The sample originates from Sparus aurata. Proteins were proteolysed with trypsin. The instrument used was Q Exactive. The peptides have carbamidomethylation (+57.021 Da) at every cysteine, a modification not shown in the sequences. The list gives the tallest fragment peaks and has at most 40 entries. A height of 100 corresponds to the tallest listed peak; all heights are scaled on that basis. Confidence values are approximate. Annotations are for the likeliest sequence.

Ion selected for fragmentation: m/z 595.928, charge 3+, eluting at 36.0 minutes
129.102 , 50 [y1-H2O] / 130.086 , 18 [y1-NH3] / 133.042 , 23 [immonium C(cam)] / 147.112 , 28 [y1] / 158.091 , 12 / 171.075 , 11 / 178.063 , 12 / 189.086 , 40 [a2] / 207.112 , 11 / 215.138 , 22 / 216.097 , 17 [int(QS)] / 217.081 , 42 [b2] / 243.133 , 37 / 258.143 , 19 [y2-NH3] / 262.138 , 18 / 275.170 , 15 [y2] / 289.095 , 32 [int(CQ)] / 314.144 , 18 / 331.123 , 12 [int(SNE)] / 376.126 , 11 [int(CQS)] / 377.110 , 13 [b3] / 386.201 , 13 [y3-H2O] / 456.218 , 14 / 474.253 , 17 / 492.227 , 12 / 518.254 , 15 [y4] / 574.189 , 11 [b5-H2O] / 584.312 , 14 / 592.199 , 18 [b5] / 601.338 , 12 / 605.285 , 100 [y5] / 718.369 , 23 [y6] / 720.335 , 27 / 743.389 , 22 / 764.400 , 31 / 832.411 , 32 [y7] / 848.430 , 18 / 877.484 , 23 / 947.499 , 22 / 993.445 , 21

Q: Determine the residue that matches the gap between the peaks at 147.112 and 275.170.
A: Measured gap 128.058 versus residue mass 128.059: a match to glutamine (Q).

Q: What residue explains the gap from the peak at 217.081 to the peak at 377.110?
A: The spacing comes out at 160.029. That corresponds to cysteine (C) with carbamidomethylation, residue mass 160.031.

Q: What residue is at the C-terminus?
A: Lysine, K.

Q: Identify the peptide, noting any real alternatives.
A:
#1 SECQSFSQNISNEQK - high
Likely interfering peptide: NAQLYQQAVR [z=2] - b3 314.144, y5 601.338, y6 764.400, y7 877.484